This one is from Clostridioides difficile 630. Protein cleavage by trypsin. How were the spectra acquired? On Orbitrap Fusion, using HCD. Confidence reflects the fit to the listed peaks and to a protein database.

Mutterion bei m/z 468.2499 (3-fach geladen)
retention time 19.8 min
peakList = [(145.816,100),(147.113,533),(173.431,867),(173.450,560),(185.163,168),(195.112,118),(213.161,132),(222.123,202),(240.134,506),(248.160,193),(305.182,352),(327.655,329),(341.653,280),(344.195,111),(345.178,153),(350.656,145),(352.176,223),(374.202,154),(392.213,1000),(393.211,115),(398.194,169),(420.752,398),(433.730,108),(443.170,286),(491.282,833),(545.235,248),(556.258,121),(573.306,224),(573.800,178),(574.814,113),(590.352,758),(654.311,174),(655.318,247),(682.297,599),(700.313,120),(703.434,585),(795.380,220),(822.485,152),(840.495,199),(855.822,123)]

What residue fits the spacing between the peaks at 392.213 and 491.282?
The spacing comes out at 99.069. That corresponds to valine (V), residue mass 99.068.

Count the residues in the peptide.
It contains 13 residues.

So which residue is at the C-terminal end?
K, lysine.

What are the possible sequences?
EKSSMHLVVSGTK, confident, 99%

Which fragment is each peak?
147.113 → y1
185.163 → internal LV-CO
213.161 → internal LV
240.134 → b2-H2O
248.160 → y2
305.182 → y3
341.653 → b6-H2O++
345.178 → b3
350.656 → b6++
374.202 → y4-H2O
392.213 → y4
398.194 → b7-H2O++
420.752 → y8++
443.170 → internal SSMH
491.282 → y5
545.235 → b5-H2O
573.306 → y11++
590.352 → y6
682.297 → b6-H2O
700.313 → b6
703.434 → y7
795.380 → b7-H2O
822.485 → y8-H2O
840.495 → y8

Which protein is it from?
Polyribonucleotide nucleotidyltransferase (pnp, Q18BI4), residues 171 to 183.

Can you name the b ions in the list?
b3 and b6.

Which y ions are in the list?
y1, y2, y3, y4, y5, y6, y7, y8 and y11.

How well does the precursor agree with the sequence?
We calculate m/z 468.2501, so the error is -0.5 ppm.